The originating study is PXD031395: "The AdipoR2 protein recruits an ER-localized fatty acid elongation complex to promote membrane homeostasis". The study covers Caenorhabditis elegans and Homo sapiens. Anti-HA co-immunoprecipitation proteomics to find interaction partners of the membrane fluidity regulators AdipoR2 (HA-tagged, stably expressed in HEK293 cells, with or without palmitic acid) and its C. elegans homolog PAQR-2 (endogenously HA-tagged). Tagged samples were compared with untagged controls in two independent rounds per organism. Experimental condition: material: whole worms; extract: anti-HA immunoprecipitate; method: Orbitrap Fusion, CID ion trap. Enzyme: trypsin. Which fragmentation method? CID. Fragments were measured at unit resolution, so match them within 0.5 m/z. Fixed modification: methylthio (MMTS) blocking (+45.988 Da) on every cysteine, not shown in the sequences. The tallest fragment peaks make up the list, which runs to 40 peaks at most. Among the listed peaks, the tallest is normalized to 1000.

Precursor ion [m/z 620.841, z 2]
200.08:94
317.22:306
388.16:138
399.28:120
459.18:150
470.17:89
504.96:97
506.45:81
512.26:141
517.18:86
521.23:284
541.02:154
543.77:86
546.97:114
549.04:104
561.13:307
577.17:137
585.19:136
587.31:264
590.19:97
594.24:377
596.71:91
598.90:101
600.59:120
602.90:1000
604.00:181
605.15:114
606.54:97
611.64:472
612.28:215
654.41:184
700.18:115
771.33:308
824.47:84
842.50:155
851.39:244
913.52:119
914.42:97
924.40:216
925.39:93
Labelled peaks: {"317.22": "y3", "388.16": "y4", "459.18": "y5", "587.31": "y6", "700.18": "y7", "771.33": "y8", "842.50": "y9", "913.52": "y10", "521.23": "y11²⁺", "200.08": "b2", "399.28": "b4", "470.17": "b5", "654.41": "b7", "924.40": "b10", "611.64": "precursor-H2O²⁺", "925.39": "b10 isotope"}
Peptide matches:
* AQQAAALQAAAAR	0.99
Molecular formula: C51H89N19O17 | Bonds covered: 9 of 12 | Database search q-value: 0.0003 | From protein: Prion-like-(Q/N-rich)-domain-bearing protein (CELE_Y43F8B.1, B7FAR9) | Protein positions: 119-131 | Organism: Caenorhabditis elegans | Neutral mass: 1239.667 Da | Residues the ladder does not order: A1-Q2, A11-R13